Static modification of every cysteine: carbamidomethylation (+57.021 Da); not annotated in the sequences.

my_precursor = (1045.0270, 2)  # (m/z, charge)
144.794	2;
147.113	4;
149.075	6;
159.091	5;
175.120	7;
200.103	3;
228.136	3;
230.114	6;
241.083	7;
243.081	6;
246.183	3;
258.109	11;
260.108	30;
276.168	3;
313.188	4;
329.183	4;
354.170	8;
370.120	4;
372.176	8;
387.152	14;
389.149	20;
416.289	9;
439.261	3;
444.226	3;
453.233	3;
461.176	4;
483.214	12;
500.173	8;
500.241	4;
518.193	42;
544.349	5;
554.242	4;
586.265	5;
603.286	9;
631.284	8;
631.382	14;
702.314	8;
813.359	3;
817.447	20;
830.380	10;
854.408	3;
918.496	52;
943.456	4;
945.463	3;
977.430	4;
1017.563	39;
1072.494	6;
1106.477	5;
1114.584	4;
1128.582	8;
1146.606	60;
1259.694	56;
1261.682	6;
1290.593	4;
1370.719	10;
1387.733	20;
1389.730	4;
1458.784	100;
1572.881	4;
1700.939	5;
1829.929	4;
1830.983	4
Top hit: MQEEIAQLEVTGESGAGLVK
How sure: near certain
Modified residues: none; Formula: C88H149N23O33S; Theoretical neutral mass: 2088.0409 Da; Mass error: -0.7 ppm; Share of listed intensity explained: 83%; Source protein: Nucleoid-associated protein DA103_15760 (ybaB, A0A0M2GCW6); Protein positions: 25-44; Organism: Enterobacter cloacae; Observed mass: 2088.039 Da
Explained peaks:
147.113  y1
246.183  y2
416.289  y4
544.349  y6
631.382  y7
817.447  y9
918.496  y10
1017.563  y11
1146.606  y12
1259.694  y13
1387.733  y14
1458.784  y15
1700.939  y17
260.108  b2
389.149  b3
518.193  b4
631.284  b5
702.314  b6
830.380  b7
943.456  b8
1072.494  b9
1128.582  y12-H2O
1370.719  y14-NH3
243.081  b2-NH3
813.359  b7-NH3
603.286  a5
200.103  int(AQ)
230.114  int(QE-CO)
258.109  int(QE)
313.188  int(IAQ)
354.170  int(EEI-H2O)
372.176  int(EEI)
387.152  int(QEE)
500.241  int(QEEI)

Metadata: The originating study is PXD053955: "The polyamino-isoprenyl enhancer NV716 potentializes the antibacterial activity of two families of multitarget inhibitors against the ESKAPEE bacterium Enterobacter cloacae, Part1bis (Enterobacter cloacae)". Organism(s): Enterobacter cloacae. Recorded for this sample: strain: ATCC 23355; material: cell lysate; extract: streptavidin enrichment of click-labelled proteins. Proteins were digested with trypsin. Instrument for these spectra: Q Exactive Plus. The software merged each recognised isotope cluster into one peak at charge 1.